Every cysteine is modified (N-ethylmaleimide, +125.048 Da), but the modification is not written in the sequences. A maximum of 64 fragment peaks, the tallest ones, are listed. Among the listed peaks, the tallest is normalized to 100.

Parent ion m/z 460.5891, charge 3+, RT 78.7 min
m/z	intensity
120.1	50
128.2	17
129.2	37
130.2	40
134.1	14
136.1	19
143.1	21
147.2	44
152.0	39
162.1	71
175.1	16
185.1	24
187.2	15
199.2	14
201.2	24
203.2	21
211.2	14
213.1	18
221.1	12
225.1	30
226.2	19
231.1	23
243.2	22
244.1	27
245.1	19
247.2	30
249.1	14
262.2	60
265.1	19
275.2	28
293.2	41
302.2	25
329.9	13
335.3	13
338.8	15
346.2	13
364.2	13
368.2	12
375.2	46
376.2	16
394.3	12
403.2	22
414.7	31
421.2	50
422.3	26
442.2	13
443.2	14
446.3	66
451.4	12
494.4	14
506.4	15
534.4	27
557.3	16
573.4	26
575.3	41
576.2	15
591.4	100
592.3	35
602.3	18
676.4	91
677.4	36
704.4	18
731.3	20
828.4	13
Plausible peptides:
1. (ac)-HLAGLGLTEAIDK, probability 0.75
2. anything else, probability 0.25
Interpreted peaks: 147.2 y1 +K | 262.2 y2 +D | 375.2 y3 +I | 446.3 y4 +A | 575.3 y5 +E | 676.4 y6 +T | 338.8 y6^2 | 293.2 b2 +(ac)-HL | 364.2 b3 +A | 421.2 b4 +G | 211.2 b4^2 | 534.4 b5 +L | 591.4 b6 +G | 704.4 b7 +L | 129.2 y1-H2O | 244.1 y2-H2O | 557.3 y5-H2O | 275.2 b2-H2O | 346.2 b3-H2O | 573.4 b6-H2O | 394.3 b8-H2O^2 | 494.4 b10-H2O^2 | 152.0 a1 | 265.1 a2 | 506.4 a5 | 403.2 b8^2 or b4-H2O | 376.2 y3 isotope | 576.2 y5 isotope | 592.3 b6 isotope | 677.4 y6 isotope

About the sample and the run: Organisms in this study: Homo sapiens and Mus musculus. The sample: extract: in-gel tryptic digest. Peptides were generated by digestion with trypsin. The instrument was Orbitrap Fusion Lumos, and the fragmentation method was HCD. Fragments were measured at unit resolution, so match them within 0.5 m/z.